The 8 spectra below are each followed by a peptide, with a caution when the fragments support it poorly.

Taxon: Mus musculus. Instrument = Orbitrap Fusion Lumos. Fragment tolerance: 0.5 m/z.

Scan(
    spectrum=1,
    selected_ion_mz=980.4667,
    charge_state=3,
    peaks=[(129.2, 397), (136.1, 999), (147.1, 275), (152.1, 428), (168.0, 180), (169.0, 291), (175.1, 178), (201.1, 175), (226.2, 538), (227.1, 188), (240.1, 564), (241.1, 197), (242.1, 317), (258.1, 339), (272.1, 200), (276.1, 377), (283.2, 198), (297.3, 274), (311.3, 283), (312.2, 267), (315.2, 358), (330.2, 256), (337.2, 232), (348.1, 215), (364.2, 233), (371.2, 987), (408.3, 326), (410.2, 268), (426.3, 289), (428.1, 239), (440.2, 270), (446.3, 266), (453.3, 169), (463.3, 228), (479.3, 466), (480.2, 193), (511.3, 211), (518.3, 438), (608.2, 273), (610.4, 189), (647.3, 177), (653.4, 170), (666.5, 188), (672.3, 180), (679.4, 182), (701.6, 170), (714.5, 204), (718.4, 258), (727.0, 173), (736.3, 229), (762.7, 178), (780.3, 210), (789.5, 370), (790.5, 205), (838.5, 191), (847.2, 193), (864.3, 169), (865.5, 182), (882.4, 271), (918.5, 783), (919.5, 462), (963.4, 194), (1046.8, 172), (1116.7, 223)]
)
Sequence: no confident match

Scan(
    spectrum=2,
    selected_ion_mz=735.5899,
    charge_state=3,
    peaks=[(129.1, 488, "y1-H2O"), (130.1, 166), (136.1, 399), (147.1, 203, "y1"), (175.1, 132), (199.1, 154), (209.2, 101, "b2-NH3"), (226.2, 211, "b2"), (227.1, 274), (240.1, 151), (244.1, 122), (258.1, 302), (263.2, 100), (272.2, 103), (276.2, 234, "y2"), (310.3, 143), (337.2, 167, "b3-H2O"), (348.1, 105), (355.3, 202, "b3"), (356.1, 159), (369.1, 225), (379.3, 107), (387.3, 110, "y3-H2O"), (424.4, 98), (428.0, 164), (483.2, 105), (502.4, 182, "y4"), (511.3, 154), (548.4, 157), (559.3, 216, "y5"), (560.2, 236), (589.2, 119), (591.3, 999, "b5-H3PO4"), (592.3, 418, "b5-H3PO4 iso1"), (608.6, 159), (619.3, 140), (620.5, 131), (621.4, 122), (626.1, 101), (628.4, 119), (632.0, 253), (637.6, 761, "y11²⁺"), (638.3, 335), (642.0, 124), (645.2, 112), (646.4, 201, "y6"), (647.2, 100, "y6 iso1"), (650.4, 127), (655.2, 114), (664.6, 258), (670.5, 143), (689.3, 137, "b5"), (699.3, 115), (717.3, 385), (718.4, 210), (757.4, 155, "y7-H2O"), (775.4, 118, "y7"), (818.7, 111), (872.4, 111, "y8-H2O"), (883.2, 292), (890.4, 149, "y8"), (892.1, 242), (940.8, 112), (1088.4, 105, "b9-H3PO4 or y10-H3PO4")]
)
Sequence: KPES[Phospho]S[Phospho]KDSS[Phospho]EDESGPEEK - 0.30 / KPES[Phospho]SKDS[Phospho]S[Phospho]EDESGPEEK - 0.25 / KPES[Phospho]S[Phospho]KDS[Phospho]SEDESGPEEK - 0.20 / KPESS[Phospho]KDS[Phospho]S[Phospho]EDESGPEEK - 0.15
Organism: Mus musculus

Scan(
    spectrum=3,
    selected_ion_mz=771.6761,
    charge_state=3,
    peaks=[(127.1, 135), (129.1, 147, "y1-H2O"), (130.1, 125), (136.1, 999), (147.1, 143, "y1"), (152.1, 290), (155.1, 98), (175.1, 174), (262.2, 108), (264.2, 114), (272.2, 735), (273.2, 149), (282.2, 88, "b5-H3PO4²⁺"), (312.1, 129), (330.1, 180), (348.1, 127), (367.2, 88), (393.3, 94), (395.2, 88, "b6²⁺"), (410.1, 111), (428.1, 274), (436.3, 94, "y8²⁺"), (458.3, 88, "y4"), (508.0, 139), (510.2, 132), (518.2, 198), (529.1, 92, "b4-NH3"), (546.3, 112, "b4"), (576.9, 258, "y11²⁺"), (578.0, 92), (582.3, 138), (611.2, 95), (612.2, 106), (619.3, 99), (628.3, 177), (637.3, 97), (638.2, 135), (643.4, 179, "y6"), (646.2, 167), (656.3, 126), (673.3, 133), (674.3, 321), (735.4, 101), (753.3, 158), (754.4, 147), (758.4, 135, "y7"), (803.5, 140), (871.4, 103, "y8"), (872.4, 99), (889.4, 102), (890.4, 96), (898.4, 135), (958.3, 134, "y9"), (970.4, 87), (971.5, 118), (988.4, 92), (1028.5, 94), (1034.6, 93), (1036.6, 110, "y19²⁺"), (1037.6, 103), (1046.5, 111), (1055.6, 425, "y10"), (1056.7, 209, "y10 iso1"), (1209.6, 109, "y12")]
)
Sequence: QLS[Phospho]HDQESVGPPSLDGQHSSK - 0.90 / QLSHDQES[Phospho]VGPPSLDGQHSSK - 0.05
Modified residues: phosphorylation on S3; Bonds covered: 12 of 20; Organism: Mus musculus

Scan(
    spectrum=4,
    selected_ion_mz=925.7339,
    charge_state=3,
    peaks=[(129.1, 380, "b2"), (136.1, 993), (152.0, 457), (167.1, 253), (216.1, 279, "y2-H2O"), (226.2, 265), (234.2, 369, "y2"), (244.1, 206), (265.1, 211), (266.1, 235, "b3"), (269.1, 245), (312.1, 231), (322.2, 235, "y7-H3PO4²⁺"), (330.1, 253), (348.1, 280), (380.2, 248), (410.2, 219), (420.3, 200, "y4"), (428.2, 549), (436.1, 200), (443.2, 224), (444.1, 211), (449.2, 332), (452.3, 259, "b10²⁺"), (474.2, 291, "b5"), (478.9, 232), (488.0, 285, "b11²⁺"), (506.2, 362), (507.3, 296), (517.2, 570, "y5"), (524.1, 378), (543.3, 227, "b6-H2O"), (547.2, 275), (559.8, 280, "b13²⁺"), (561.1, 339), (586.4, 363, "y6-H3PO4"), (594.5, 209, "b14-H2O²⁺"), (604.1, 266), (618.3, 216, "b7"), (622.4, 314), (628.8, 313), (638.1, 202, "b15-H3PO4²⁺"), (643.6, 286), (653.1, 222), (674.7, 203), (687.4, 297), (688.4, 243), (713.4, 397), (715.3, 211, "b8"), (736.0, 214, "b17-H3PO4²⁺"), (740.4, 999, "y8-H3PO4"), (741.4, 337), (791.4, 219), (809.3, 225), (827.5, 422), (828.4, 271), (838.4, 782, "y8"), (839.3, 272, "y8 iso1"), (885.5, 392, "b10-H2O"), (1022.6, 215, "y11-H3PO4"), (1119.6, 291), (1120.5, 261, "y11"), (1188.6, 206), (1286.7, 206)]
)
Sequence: GAHAHSGPTSAGSSS[Phospho]VPSPGQPGS[Phospho]PSVSK - 0.25 / GAHAHSGPTS[Phospho]AGSSSVPSPGQPGS[Phospho]PSVSK - 0.20 / GAHAHSGPTSAGSS[Phospho]SVPSPGQPGS[Phospho]PSVSK - 0.15 / GAHAHSGPT[Phospho]SAGSSSVPSPGQPGS[Phospho]PSVSK - 0.15 / anything else - 0.25
Organism: Mus musculus

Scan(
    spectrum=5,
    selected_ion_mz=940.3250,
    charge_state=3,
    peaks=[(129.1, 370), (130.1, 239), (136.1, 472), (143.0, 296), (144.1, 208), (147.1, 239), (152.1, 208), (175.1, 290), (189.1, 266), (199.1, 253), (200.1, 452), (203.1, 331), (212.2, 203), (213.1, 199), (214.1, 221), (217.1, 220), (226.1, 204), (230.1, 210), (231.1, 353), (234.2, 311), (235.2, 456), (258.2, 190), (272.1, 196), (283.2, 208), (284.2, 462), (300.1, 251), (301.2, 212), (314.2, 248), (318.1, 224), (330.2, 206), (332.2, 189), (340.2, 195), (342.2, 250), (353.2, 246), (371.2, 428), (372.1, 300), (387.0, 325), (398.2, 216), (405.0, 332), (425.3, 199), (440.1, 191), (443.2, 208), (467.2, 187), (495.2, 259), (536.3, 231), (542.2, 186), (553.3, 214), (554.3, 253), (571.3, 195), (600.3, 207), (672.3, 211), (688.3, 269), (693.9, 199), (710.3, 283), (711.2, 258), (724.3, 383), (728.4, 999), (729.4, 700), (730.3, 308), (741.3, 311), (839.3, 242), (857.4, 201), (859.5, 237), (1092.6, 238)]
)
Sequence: not identified

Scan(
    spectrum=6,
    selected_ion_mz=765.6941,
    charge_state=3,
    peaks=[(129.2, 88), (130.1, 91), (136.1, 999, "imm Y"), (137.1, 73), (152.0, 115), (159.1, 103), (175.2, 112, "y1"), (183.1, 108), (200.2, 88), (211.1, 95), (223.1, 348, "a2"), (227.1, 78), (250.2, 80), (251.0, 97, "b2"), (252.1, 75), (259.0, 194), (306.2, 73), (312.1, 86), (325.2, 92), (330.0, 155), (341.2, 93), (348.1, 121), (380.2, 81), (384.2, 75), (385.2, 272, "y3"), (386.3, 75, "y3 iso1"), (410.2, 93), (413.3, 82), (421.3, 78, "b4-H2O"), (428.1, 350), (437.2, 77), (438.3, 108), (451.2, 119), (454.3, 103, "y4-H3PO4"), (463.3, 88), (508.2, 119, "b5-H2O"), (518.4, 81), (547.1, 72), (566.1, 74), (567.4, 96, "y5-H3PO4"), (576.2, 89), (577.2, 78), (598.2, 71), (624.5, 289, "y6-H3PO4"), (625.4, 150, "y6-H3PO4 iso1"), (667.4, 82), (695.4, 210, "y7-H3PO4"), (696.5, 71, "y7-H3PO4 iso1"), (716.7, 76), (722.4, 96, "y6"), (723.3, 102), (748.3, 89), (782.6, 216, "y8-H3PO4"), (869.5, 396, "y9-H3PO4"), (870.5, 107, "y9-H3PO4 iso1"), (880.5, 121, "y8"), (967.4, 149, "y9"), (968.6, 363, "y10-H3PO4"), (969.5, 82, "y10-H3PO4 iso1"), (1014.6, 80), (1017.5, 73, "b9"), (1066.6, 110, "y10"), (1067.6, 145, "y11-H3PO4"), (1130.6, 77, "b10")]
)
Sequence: SYSTSS[Phospho]PINIVVSSAGLS[Phospho]PIR - 0.40 / SYS[Phospho]TSSPINIVVSSAGLS[Phospho]PIR - 0.25 / SYST[Phospho]SSPINIVVSSAGLS[Phospho]PIR - 0.15 / SYSTS[Phospho]SPINIVVSSAGLS[Phospho]PIR - 0.15
Organism: Mus musculus

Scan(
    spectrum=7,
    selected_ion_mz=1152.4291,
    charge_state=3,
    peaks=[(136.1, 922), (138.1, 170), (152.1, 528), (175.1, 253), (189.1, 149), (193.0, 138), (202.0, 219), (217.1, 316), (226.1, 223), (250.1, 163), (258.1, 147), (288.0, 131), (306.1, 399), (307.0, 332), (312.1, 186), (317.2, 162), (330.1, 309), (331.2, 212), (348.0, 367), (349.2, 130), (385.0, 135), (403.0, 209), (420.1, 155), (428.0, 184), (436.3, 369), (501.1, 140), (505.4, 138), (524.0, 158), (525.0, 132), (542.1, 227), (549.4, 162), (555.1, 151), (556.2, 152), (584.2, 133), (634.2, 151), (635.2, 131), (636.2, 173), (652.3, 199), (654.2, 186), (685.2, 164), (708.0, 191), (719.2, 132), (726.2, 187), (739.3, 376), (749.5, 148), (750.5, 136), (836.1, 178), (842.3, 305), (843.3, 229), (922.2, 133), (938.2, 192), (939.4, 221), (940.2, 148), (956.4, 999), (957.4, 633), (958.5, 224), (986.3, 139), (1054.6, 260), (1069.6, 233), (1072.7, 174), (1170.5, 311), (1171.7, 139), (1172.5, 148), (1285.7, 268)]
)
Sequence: no reliable match

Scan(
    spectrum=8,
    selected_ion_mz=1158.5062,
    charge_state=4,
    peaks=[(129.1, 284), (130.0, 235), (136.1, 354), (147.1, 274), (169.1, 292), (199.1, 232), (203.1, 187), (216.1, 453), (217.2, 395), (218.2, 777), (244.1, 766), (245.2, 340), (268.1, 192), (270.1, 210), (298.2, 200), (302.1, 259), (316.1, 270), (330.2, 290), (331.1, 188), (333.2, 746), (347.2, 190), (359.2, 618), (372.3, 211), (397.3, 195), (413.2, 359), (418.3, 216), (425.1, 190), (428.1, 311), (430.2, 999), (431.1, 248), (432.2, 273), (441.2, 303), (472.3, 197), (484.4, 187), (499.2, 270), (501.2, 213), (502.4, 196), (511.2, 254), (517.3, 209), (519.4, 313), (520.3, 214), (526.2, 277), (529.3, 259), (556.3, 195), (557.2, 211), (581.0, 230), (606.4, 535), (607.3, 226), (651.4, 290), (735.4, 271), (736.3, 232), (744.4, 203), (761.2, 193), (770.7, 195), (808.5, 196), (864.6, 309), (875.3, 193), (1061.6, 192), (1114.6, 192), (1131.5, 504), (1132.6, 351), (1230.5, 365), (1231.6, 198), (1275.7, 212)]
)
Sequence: no peptide assigned